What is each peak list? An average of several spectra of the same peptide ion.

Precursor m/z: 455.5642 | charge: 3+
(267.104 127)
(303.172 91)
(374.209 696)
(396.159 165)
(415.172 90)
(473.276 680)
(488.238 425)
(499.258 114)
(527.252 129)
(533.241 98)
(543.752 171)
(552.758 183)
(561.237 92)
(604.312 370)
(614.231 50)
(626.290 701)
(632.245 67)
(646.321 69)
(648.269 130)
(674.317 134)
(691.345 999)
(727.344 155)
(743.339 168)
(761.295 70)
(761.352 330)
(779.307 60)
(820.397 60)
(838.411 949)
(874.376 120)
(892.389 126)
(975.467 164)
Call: LFEHFSMVAQR (confidence 99%)
Modifications: none; Chemical formula: C62H93N17O16S; Calculated mass: 1363.6707 Da; Explained intensity: 89%; Bonds covered: 9 of 10; Stretches of unproven order: Q10-R11
Annotated peaks: int(EH) (267.104); y2 (303.172); y3 (374.209); y4 (473.276); y8^2 (488.238); a4 (499.258); b4 (527.252); y9-H2O^2 (543.752); y9^2 (552.758); int(FEHF) (561.237); y5 (604.312); y10^2 (626.290); a5 (646.321); b5 (674.317); y6 (691.345); b6-H2O (743.339); b6 (761.352); y7-H2O (820.397); y7 (838.411); b7-H2O (874.376); b7 (892.389); y8 (975.467)

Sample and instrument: Organism(s): Zea mays. The technique used to fragment the peptides was CID.